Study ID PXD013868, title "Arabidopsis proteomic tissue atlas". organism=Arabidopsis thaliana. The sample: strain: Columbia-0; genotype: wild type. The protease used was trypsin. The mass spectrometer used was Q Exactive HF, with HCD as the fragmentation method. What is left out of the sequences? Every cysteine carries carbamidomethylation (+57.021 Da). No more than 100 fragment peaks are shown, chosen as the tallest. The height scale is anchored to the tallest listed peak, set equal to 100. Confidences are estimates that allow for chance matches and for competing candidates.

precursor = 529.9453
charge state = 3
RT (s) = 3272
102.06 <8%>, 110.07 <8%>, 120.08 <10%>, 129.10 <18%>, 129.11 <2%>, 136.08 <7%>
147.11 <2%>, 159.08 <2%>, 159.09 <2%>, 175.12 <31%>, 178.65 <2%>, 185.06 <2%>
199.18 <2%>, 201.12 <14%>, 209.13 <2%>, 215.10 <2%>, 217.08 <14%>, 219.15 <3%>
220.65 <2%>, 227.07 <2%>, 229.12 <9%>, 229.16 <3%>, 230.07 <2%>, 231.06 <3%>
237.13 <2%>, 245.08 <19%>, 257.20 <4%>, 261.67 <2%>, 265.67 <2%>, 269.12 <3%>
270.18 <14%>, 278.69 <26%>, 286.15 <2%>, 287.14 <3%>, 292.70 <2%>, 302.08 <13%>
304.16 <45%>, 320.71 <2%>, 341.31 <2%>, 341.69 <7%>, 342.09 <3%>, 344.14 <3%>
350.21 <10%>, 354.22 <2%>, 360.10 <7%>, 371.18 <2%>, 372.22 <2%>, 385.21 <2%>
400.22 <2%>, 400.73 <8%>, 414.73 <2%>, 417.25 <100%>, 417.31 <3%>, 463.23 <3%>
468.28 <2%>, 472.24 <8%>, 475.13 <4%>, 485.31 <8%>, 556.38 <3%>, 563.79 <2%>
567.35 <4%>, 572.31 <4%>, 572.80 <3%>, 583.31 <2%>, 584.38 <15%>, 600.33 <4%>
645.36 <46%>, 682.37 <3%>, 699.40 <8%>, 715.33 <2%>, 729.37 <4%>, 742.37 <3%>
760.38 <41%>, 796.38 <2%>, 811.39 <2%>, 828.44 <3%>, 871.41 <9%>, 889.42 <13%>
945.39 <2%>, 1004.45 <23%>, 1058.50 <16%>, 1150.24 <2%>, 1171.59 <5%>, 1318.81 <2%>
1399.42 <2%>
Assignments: 175.12 y1, 304.16 y2, 417.25 y3, 209.13 y3^2, 265.67 y4^2, 645.36 y5, 760.38 y6, 889.42 y7, 1004.45 y8, 257.20 b2, 129.10 b2^2, 372.22 b3, 485.31 b4, 584.38 b5, 292.70 b5^2, 699.40 b6, 350.21 b6^2, 828.44 b7, 414.73 b7^2, 472.24 b8^2, 1058.50 b9, 1171.59 b10, 286.15 y2-H2O, 287.14 y2-NH3, 400.22 y3-NH3, 742.37 y6-H2O, 871.41 y7-H2O, 354.22 b3-H2O, 468.28 b4-NH3, 567.35 b5-NH3, 682.37 b6-NH3, 341.69 b6-NH3^2, 463.23 b8-H2O^2, 556.38 a5, 201.12 internal DL-CO, 215.10 internal VD, 217.08 internal DE-CO, 227.07 internal DE-H2O, 229.12 internal DL, 231.06 internal DD, 245.08 internal DE, 342.09 internal DED-H2O, 344.14 internal VDE, 360.10 internal DED, 475.13 internal DEDD, 102.06 imm E, 129.11 imm R
Ranked matches:
1. KKDLVDEDDLIER 0.99
Precursor error: -0.7 ppm; Explained intensity: 77%; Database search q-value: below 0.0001; Neutral mass: 1586.814 Da; Order not shown by the fragments: none